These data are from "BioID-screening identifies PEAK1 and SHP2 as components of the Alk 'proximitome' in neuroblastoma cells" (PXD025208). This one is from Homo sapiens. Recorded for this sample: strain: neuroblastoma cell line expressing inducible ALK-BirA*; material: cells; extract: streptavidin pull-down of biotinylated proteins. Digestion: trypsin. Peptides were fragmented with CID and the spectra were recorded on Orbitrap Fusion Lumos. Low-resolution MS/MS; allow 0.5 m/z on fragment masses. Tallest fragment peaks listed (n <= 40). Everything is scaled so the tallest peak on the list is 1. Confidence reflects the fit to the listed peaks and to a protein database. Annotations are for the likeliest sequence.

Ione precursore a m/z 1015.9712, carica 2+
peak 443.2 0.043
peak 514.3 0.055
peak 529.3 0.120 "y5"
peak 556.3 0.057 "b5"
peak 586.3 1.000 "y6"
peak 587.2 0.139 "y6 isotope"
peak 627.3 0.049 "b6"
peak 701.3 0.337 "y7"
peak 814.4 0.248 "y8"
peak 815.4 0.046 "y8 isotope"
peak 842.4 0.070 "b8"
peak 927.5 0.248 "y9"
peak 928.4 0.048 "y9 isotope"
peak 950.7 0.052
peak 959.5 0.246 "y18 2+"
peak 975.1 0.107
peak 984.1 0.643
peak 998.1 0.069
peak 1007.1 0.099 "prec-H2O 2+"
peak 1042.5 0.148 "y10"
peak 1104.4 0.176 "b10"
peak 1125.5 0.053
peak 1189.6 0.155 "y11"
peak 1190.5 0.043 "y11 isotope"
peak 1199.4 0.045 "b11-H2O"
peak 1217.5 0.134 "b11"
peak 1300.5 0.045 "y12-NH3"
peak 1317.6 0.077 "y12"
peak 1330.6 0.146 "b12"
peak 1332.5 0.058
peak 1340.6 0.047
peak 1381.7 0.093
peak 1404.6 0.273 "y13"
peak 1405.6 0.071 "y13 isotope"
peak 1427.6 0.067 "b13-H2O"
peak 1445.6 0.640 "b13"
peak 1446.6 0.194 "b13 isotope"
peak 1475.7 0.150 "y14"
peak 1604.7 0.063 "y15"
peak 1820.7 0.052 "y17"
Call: IPSEEASQM[Oxidation]DLLDGPGAER
Match probability: 99%
Theoretical neutral mass: 2029.9262 Da | Explained intensity: 81% | Organism: Homo sapiens | Measured neutral mass: 2029.928 Da | Stretches of unproven order: S3-E4, P15-R19